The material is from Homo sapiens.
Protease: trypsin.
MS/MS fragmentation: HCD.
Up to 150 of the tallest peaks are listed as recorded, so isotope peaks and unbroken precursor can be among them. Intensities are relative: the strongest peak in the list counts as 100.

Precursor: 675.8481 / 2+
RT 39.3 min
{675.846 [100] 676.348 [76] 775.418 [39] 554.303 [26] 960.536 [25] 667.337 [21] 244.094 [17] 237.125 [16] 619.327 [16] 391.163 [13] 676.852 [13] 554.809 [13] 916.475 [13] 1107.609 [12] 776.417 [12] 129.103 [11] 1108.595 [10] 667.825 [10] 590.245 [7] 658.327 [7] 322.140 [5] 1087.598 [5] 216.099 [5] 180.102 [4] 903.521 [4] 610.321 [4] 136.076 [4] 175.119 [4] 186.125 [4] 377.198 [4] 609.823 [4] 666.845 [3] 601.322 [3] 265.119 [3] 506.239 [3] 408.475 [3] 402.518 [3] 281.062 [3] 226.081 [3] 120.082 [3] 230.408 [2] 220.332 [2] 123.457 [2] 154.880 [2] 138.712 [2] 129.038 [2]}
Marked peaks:
ion	m/z
imm. F	120.082
y1	175.119
internal GK	186.125
a2	216.099
b2-H2O	226.081
b2	244.094
y3	377.198
b3	391.163
y4	506.239
y10²⁺	554.303
y10²⁺ M+1	554.809
y5-H2O	601.322
y11-H2O²⁺	609.823
y11-NH3²⁺	610.321
y5	619.327
precursor-H2O²⁺	666.845
precursor-NH3²⁺	667.337
precursor²⁺	675.846
precursor²⁺ M+1	676.348
precursor²⁺ M+2	676.852
y7	775.418
y7 M+1	776.417
y8	903.521
y9	960.536
y10	1107.609
Likeliest peptide: NEFGKGVLEMAR
Match confidence: firm, 99%
Not ruled out: none close
Modified residues: none; Monoisotopic mass: 1349.6762 Da; Precursor error: +4.1 ppm; Explained intensity: 79%; Species: Homo sapiens; Observed mass: 1349.682 Da